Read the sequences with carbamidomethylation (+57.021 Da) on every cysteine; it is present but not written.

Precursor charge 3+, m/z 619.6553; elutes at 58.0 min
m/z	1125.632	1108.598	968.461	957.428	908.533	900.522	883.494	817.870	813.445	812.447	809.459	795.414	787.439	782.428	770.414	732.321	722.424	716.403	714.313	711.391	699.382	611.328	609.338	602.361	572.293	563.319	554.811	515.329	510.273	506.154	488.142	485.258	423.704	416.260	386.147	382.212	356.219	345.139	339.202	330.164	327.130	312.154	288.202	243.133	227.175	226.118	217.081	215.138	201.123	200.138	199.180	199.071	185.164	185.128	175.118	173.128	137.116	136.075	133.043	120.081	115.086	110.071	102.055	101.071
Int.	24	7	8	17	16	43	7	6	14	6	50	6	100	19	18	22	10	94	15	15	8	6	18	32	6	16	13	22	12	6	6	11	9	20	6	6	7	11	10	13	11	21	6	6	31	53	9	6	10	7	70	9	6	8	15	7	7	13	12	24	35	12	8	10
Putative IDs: {"LIEESCPQLANSVQIR": "99%"}
PTMs: only the fixed ones
Precursor error: -1.1 ppm
Cleavages seen: 13 of 15
Source protein: Anaphase-promoting complex subunit 5 (ANAPC5, Q9UJX4)
Protein's organism: Homo sapiens
Precursor neutral mass: 1855.944 Da
Labelled peaks: {"787.44": "y7+", "716.40": "y6+", "199.18": "a2+", "226.12": "int PQ", "900.52": "y8+", "602.36": "y5+", "227.18": "b2+", "1125.63": "y10+", "515.33": "y4+", "732.32": "b6+", "416.26": "y3+", "770.41": "y7-NH3+", "957.43": "b8+", "563.32": "y10++", "714.31": "b6-H2O+", "175.12": "y1+", "554.81": "y10-NH3++", "133.04": "C(cam) immonium", "485.26": "b4+", "339.20": "int PQL", "101.07": "Q immonium", "217.08": "int ES", "199.07": "int ES-H2O", "699.38": "y6-NH3+", "102.06": "E immonium", "185.13": "int LA", "883.49": "y8-NH3+", "1108.60": "y10-NH3+", "356.22": "b3+", "572.29": "b5+", "288.20": "y2+", "215.14": "int IE-CO", "506.15": "int EESC", "386.15": "int CPQ", "243.13": "int IE"}

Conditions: Derived from Homo sapiens. Recorded for this sample: extract: whole proteome; method: triplex SILAC (light/medium/heavy), basic reversed-phase fractionation, Q Exactive; silac mix: light lenalidomide 1 uM, medium lenalidomide 10 uM, heavy DMSO; fraction: 06. The proteins underwent trypsin digestion. Precursors were fragmented using HCD.